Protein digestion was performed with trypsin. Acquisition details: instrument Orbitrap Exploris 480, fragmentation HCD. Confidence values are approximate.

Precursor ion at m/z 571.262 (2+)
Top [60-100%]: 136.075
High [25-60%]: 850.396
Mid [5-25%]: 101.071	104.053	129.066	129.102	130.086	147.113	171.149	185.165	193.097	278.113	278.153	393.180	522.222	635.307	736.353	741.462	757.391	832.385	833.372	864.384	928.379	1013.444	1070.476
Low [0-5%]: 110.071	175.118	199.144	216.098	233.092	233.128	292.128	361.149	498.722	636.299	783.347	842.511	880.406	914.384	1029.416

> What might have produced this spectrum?
AGYNTIEDMK
Assignment confidence: confident

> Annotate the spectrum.
mz,ion
136.08,Y immonium
850.40,y7
736.35,y6
278.15,y2
129.10,y1-H2O
635.31,y5
147.11,y1
522.22,y4
833.37,y7-NH3
393.18,y3
278.11,int. YN
129.07,b2
1070.48,y9
832.39,y7-H2O
101.07,a2
130.09,y1-NH3
104.05,M immonium
292.13,b3
498.72,y8-NH3^2
216.10,int. NT

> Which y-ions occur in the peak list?
y1, y2, y3, y4, y5, y6, y7 and y9.

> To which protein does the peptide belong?
Lysine--tRNA ligase (lysS, A0A139KNT0, Bacteroides intestinalis), residues 532 to 541.